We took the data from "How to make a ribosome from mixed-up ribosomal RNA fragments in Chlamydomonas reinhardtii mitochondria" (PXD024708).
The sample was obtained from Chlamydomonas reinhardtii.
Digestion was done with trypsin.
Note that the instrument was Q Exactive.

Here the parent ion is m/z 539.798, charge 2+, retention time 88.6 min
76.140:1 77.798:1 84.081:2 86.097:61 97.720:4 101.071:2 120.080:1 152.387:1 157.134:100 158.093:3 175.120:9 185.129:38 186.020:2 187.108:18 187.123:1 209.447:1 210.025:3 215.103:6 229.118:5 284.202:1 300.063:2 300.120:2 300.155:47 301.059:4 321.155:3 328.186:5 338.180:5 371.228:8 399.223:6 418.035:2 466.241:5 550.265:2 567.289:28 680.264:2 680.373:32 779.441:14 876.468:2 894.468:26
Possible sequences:
1. ALDVLTQYR - 99%
Modified residues: none; Elemental formula: C48H79N13O15; Monoisotopic mass: 1077.5819 Da; Cleavages seen: 7 of 8; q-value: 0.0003
Assigned peaks:
- a_2, 157.134
- imm(L/I), 86.097
- b_3, 300.155
- b_2, 185.129
- y_5, 680.373
- y_4, 567.289
- y_7, 894.468
- internal DV-CO, 187.108
- y_6, 779.441
- y_1, 175.120
- a_4, 371.228
- b_4, 399.223
- internal DV, 215.103
- y_2, 338.180
- internal LDV, 328.186
- y_3, 466.241
- internal LD, 229.118
- y_2-NH3, 321.155
- y_1-NH3, 158.093
- imm(Q), 101.071
- y_4-NH3, 550.265